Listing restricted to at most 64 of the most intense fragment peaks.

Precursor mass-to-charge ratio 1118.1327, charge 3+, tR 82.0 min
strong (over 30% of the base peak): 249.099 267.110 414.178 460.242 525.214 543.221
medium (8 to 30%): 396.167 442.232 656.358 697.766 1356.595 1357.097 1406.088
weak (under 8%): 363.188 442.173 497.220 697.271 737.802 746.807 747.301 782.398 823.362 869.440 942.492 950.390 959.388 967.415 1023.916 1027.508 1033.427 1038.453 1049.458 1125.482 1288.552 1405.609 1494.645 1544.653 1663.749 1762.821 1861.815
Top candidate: EHFEPEDDQEHVVESQEYSASGS[Phospho]PVPSEK
Est. probability: 98%
Modifications: phosphorylation on S23
Molecular formula: C139H203N36O59P
Calculated monoisotopic mass: 3351.3729 Da
Error: +1.0 ppm
Matched intensity: 87%
Protein: AO13 ankyrin (unc-44, Q17343)
Neutral mass: 3351.376 Da
Residues whose order the peaks leave open: E1-H2, P5-H11, V13-E17, S21-G22, P24-V25, S27-K29
Fragment matches:
249.099,b2-18
267.110,b2
363.188,y3
396.167,b3-18
414.178,b3
442.232,y4-18
460.242,y4
525.214,b4-18
543.221,b4
656.358,y6
697.271,b11^2
697.766,b11^2 M+1
737.802,b12-18^2
746.807,b12^2
823.362,y7
869.440,y9-98
950.390,y9-17
967.415,y9
1023.916,b17-18^2
1027.508,y11-98
1038.453,y10
1125.482,y11
1288.552,y12
1356.595,y25-98^2
1357.097,y25-98^2 M+1
1663.749,y16-98
1762.821,y17-98

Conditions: The sample is from Caenorhabditis elegans. The sample: material: whole animals, neuronal proteins labelled by TurboID; genotype: pan-neuronal pkc-1(A160E) gain of function; pan-neuronal TurboID; time: young adult; extract: streptavidin-enriched proteins, phosphopeptides. Proteins were subjected to digestion with trypsin. The instrument was Q Exactive HF, and the fragmentation method was HCD.